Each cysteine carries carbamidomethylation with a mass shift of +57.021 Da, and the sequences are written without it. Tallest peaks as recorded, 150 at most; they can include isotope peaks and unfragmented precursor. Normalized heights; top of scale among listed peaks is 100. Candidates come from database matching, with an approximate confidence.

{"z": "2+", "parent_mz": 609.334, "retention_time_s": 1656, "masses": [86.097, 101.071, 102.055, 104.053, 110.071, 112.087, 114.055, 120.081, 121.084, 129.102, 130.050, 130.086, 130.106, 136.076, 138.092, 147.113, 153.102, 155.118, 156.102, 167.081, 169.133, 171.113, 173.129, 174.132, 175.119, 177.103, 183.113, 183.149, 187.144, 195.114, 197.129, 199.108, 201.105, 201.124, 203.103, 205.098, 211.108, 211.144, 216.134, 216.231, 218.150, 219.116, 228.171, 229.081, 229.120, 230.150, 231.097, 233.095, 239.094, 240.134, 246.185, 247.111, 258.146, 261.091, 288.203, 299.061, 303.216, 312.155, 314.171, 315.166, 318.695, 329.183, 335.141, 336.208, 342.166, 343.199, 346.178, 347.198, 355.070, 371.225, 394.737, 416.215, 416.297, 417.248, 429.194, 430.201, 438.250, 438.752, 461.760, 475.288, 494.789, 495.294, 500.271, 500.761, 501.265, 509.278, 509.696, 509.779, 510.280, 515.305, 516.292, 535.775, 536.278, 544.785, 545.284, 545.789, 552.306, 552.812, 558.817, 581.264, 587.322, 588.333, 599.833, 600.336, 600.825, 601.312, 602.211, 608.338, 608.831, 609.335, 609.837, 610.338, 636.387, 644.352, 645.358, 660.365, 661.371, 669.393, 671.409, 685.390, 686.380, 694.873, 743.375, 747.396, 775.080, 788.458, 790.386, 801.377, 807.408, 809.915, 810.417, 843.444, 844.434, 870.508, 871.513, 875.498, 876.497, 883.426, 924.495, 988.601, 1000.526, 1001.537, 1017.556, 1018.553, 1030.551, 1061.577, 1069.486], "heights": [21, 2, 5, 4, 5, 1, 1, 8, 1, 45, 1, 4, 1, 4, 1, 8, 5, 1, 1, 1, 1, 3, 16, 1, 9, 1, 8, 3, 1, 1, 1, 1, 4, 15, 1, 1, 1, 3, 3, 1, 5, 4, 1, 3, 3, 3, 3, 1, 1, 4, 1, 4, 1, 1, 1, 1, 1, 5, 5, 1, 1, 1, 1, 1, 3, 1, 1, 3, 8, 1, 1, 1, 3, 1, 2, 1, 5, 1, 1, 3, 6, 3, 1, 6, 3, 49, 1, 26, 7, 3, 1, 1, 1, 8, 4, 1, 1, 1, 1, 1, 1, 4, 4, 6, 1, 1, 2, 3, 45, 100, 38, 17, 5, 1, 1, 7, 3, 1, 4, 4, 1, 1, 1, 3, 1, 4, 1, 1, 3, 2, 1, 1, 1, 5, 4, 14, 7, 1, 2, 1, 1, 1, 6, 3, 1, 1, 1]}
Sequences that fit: {"TVPLYESPRR": "99%"}
Intensity explained: 49%
Bond coverage: 7 of 9
Source protein: DNA damage-binding protein 1 (A0A7M7LMT6)
Residues: 715-724
Stretches of unproven order: P3-L4, P8-R9
Assignments: parent++ = 609.34; y8++ = 509.28; parent++ iso1 = 609.84; y8++ iso1 = 509.78; imm L/I = 86.10; parent++ iso2 = 610.34; a2+ = 173.13; b2+ = 201.12; y1+ = 175.12; b2-H2O+ = 183.11; y8++ iso2 = 510.28; y8-NH3++ = 500.76; y8+ = 1017.56; parent-H2O++ = 600.34; imm E = 102.06; imm Y = 136.08; y6+ = 807.41; y4+ = 515.31; y8-NH3++ iso1 = 501.27; y8+ iso1 = 1018.55; y5+ = 644.35; b7+ = 790.39; y8-NH3+ iso1 = 1001.54; y9++ = 558.82; y8-NH3+ = 1000.53; a2+ iso1 = 174.13; imm R-NH3 = 112.09; y8-H2O++ = 500.27; y5+ iso1 = 645.36; parent-NH3++ = 600.83

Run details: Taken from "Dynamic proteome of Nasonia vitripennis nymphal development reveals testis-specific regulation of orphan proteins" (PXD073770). The material is from Nasonia vitripennis. Proteins were cut into peptides with trypsin. The instrument in this experiment was Q Exactive HF.